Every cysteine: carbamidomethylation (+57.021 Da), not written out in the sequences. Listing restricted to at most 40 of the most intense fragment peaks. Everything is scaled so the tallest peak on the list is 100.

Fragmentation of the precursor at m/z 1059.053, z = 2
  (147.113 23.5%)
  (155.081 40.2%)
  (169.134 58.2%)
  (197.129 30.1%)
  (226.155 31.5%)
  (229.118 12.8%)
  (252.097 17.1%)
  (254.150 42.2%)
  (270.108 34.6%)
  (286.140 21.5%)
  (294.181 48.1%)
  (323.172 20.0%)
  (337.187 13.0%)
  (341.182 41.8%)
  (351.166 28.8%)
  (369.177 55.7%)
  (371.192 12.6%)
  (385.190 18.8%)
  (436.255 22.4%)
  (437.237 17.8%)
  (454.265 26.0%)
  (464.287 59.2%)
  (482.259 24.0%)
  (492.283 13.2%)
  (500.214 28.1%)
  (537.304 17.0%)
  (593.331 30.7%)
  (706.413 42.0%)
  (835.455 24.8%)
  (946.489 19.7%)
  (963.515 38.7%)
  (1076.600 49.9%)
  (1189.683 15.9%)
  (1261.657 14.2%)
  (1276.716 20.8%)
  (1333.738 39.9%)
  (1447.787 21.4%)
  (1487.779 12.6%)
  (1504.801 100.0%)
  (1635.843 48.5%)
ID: LDGPVMGNGSIIQELEGLFK
ID confidence: 99%
Runners-up: none in contention
Chemical formula: C94H153N23O30S
Theoretical neutral mass: 2116.0874 Da
Cleavages seen: 16 of 19
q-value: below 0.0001
Species: Aliivibrio salmonicida
Residues the ladder does not order: L1-D2, P4-V5, G17-L18
Ions assigned: y14+ at 1504.801, y4+ at 464.287, internal PV-CO at 169.134, internal DGPV at 369.177, y9+ at 1076.600, y15+ at 1635.843, y2+ at 294.181, internal GPV at 254.150, y6+ at 706.413, internal GP at 155.081, y12+ at 1333.738, y8+ at 963.515, internal DGP at 270.108, y5+ at 593.331, internal PV at 197.129, a5+ at 454.265, y7+ at 835.455, b5+ at 482.259, y1+ at 147.113, b3+ at 286.140, y13+ at 1447.787, y11+ at 1276.716, y8-NH3+ at 946.489, internal GPVM at 385.190, y10+ at 1189.683, b2+ at 229.118, y14-NH3+ at 1487.779, internal IQE at 371.192

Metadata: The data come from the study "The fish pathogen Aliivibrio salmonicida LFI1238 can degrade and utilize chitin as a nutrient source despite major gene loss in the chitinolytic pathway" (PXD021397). Material from Aliivibrio salmonicida LFI1238 was analysed. The protease used was trypsin. Run on Q Exactive, fragmented with HCD.